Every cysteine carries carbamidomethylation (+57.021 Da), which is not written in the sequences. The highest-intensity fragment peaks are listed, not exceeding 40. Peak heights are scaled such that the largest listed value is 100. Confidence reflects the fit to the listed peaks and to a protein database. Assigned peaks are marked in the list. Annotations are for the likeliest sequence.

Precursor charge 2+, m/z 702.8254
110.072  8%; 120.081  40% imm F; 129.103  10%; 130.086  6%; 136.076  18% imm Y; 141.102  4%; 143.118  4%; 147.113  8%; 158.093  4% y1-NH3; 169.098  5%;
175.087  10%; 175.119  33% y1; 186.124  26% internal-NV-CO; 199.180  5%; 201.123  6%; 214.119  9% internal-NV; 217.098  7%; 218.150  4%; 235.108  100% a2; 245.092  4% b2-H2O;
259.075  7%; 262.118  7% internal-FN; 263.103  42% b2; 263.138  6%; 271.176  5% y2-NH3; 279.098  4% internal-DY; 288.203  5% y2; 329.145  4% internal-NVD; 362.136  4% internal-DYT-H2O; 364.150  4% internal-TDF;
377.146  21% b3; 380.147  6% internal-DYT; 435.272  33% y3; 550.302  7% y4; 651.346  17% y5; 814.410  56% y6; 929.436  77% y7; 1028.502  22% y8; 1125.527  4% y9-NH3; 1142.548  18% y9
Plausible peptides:
1. DFNVDYTDFIR: 99%
Precursor mass error: +0.4 ppm | Explained intensity: 86% | From protein: Methionine--tRNA ligase, mitochondrial (LOC118270554, A0A9R0D6L7) | Species: Spodoptera frugiperda | Stretches of unproven order: D1-F2

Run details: The study covers Spodoptera frugiperda and Trichoplusia ni. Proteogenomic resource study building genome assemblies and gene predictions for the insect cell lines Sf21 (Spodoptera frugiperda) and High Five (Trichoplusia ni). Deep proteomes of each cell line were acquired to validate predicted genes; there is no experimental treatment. Conditions of this sample: strain: Sf21; material: cells; extract: tryptic peptides, high pH reversed-phase prefractionated; method: MaxQuant Andromeda peak list, HCD FTMS. For digestion, trypsin was used. Peaks come from MaxQuant's processed lists, in which most multiply charged fragments are given as 1+.